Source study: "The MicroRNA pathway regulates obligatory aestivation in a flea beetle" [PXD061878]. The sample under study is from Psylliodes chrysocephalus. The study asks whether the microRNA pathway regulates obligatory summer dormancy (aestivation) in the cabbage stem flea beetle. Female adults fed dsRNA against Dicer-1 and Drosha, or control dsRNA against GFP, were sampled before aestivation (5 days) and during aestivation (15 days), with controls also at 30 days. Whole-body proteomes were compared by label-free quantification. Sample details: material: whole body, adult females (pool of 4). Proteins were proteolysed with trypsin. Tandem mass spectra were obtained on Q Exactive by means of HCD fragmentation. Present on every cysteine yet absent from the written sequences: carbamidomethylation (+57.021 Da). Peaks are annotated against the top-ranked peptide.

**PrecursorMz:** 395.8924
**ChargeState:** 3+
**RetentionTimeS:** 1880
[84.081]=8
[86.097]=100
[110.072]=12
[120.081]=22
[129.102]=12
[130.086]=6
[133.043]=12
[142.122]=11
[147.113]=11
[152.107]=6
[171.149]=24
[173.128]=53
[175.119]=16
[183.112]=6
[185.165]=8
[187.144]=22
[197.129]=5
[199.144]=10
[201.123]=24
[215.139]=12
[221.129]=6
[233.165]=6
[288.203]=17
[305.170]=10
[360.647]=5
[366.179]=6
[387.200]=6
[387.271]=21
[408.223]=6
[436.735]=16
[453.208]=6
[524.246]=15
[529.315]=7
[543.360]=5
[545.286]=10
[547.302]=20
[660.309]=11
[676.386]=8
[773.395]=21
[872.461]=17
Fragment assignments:
147.113,y1 +K
408.223,y3 +FN
545.286,y4 +H
660.309,y5 +D
773.395,y6 +L
387.200,y6(2+)
872.461,y7 +V
436.735,y7(2+)
215.139,b2 +LT
129.102,y1-H2O
130.086,y1-NH3
197.129,b2-H2O
187.144,a2
171.149,VV-CO internal
173.128,TV-CO internal
183.112,TV-H2O internal
199.144,VV internal
201.123,TV internal
366.179,LDH internal
84.081,imm. K-NH3
86.097,imm. L/I
110.072,imm. H
120.081,imm. F
Sequence: LTVVLDHFNK
Estimated probability: 0.99
Chemical formula: C55H88N14O15
Precursor error: +0.0 ppm
Share of listed intensity explained: 70%
Backbone bonds with an ion: 7 of 9
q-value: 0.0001
From protein: Calponin-homology (CH) domain-containing protein (PSYICH_LOCUS15188, A0A9P0DBP2)
Measured neutral mass: 1184.655 Da
Stretches of unproven order: L1-T2, F8-N9